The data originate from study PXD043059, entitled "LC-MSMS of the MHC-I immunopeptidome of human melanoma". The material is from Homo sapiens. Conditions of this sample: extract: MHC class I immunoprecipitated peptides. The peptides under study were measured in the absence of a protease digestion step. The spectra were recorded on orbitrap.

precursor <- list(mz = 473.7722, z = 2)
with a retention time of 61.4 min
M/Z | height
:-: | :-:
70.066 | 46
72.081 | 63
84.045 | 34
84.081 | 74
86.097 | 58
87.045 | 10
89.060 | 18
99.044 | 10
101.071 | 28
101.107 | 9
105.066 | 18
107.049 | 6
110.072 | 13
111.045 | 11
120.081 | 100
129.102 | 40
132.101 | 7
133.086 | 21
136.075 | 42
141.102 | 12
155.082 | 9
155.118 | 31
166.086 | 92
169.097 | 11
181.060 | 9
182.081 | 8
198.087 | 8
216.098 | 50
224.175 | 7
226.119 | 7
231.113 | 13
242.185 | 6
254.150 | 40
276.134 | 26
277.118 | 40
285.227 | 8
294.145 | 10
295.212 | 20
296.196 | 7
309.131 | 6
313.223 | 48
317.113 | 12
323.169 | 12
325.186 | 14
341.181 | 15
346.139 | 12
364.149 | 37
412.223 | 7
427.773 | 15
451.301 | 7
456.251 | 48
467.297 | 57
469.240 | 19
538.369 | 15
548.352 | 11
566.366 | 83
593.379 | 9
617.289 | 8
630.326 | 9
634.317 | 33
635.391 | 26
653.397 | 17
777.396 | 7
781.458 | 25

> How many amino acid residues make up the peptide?
Residues: 9.

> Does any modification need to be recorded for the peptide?
None to report.

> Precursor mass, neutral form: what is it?
Applying (m/z − 1.00728) × 2 yields 945.530 Da.

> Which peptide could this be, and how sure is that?
KLAPGVSQF
Posterior probability: 0.99

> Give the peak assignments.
[(70.066, "imm(P)"), (72.081, "imm(V)"), (84.045, "imm(Q-NH3)"), (84.081, "imm(K-NH3)"), (86.097, "imm(L/I)"), (101.071, "imm(Q)"), (101.107, "a1"), (120.081, "imm(F)"), (141.102, "AP-CO internal"), (155.082, "PG internal"), (166.086, "y1"), (169.097, "AP internal"), (198.087, "SQ-H2O internal"), (216.098, "SQ internal"), (224.175, "b2-H2O"), (226.119, "APG internal"), (242.185, "b2"), (254.150, "PGV internal"), (276.134, "y2-H2O"), (277.118, "y2-NH3"), (285.227, "a3"), (294.145, "y2"), (295.212, "b3-H2O"), (296.196, "b3-NH3"), (313.223, "b3"), (325.186, "APGV internal"), (341.181, "PGVS internal"), (364.149, "y3-NH3"), (467.297, "b5"), (469.240, "PGVSQ internal"), (538.369, "a6"), (548.352, "b6-H2O"), (566.366, "b6"), (617.289, "y6-NH3"), (634.317, "y6"), (635.391, "b7-H2O"), (653.397, "b7"), (781.458, "b8")]